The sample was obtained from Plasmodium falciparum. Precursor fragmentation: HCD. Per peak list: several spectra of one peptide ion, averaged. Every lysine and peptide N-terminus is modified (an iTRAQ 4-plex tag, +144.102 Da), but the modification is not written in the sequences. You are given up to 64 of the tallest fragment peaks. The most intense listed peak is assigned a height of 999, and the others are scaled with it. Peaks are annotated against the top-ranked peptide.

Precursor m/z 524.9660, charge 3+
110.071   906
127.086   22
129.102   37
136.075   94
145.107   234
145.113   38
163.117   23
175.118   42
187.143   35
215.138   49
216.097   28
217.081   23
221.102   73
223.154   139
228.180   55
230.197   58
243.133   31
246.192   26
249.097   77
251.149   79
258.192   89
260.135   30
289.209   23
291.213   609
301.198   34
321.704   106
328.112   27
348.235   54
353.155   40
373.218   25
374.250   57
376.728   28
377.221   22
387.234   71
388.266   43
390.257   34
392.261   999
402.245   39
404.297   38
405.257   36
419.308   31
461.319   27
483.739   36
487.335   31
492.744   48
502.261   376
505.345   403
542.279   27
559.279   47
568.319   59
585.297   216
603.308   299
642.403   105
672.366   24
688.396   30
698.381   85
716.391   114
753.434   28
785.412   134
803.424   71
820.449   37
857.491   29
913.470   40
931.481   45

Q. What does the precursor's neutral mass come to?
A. 1571.876 Da, i.e. (m/z − 1.00728) × 3.

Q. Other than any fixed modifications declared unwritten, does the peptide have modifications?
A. No modification to report.

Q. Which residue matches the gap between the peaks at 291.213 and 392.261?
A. The spacing comes out at 101.048. That corresponds to threonine (T), residue mass 101.048.

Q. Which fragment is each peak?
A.
y1 291.213
y2 392.261
y3 505.345
y4 642.403
y4++ 321.704
y6 857.491
b1 258.192
b2 387.234
b3 502.261
b4 603.308
b5 716.391
b6 803.424
b7 931.481
y2-H2O 374.250
y3-H2O 487.335
y5-NH3 753.434
y5-H2O++ 376.728
y5-NH3++ 377.221
b4-H2O 585.297
b5-H2O 698.381
b6-H2O 785.412
b7-H2O 913.470
a1 230.197
a5 688.396
internal-TL-CO 187.143
internal-TL 215.138
internal-SQ 216.097
internal-DT 217.081
internal-HI-CO 223.154
internal-HI 251.149
internal-SQH 353.155
immonium H 110.071
tag ion 145.107

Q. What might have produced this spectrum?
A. {"LEDTLSQHITK": "high, 99%"}

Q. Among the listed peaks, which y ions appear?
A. y1, y2, y3, y4 and y6.

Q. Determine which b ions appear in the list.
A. b1, b2, b3, b4, b5, b6 and b7.